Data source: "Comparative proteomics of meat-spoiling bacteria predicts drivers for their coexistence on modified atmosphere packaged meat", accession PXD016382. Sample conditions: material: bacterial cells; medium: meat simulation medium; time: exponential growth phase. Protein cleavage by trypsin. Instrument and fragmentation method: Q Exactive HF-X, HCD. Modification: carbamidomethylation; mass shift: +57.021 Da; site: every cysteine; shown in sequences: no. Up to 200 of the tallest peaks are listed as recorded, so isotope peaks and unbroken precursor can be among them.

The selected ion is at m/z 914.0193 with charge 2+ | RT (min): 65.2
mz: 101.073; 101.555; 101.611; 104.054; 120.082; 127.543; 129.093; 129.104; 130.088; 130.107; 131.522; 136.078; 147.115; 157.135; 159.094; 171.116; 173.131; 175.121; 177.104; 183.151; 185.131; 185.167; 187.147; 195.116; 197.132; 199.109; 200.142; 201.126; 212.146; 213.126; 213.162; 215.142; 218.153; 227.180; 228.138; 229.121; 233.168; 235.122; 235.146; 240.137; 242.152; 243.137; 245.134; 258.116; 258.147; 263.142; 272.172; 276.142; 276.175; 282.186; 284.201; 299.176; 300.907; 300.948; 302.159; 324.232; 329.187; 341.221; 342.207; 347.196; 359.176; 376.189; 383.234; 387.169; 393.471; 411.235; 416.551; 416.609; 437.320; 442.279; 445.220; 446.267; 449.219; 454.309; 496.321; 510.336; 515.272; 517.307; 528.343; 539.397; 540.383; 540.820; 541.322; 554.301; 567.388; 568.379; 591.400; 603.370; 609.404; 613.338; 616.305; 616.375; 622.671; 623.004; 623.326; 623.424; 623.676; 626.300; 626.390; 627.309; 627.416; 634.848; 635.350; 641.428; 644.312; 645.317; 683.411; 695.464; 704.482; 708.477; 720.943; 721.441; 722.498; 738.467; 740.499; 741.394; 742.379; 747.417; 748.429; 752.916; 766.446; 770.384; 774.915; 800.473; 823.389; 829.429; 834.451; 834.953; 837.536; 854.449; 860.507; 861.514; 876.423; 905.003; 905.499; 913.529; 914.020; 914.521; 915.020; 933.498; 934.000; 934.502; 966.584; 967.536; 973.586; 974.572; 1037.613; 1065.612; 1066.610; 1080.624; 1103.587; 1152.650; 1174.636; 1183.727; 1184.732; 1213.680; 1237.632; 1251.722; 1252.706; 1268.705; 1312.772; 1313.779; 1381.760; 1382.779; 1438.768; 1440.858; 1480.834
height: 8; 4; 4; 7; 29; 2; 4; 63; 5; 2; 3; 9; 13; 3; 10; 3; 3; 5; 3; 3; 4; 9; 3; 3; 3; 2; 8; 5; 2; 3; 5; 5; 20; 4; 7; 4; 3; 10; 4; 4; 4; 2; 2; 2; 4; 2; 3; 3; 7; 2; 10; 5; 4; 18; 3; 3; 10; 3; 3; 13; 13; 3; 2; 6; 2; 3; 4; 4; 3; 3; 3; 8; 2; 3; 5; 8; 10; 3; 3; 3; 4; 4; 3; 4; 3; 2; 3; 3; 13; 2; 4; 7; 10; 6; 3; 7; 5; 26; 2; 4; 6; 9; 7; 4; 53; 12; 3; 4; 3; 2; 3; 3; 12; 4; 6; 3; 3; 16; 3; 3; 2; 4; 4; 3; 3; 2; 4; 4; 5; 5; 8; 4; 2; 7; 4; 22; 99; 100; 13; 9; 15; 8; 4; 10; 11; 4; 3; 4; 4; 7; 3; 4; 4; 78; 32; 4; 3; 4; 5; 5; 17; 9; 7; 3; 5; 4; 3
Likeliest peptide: (pyro)-QAGFKEPILIMGLVEAK
Match probability: 99%
Error: +12.5 ppm; Matched intensity: 62%; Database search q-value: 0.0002; Source protein: Alanine racemase (alr, A0AAW9JZ65); Position in protein: 76-92; Observed mass: 1826.024 Da; Order not shown by the fragments: Q1-F4, P7-I8
What each peak is: imm Q 101.073; imm M 104.054; imm F 120.082; y1-H2O 129.104; y1-NH3 130.088; y1-H2O isotope 130.107; y1 147.115; internal GL 171.116; internal LV-CO 185.167; y2-H2O 200.142; y2-NH3 201.126; internal LV 213.162; y2 218.153; internal IL 227.180; internal VE 229.121; internal KE-H2O 240.137; internal IM 245.134; internal KE 258.147; internal FK 276.175; internal IMG 302.159; internal PIL 324.232; y3-H2O 329.187; internal LVE 342.207; y3 347.196; a4 359.176; b4 387.169; internal PILI 437.320; y4 446.267; b5 515.272; b10 2+ 540.820; b10 2+ isotope 541.322; y6 616.375; b6-H2O 626.300; b6-H2O isotope 627.309; b12 2+ 634.848; b12 2+ isotope 635.350; b6 644.312; b6 isotope 645.317; y13 2+ 720.943; y13 2+ isotope 721.441; y7 747.417; b8 854.449; y8 860.507; y8 isotope 861.514; precursor 2+ 914.020; precursor 2+ isotope 914.521; precursor 2+ 2nd isotope 915.020; b9 967.536; y9 973.586; b10 1080.624; y11 1183.727; y11 isotope 1184.732; y12 1312.772; y12 isotope 1313.779; y13 1440.858; b14 1480.834
Likely also present: YVQGEGELLNLGYFVK (2+, m/z 914.98): b2 263.142; y5 613.338; b8 876.423; y11 1252.706; y12 1381.760; y13 1438.768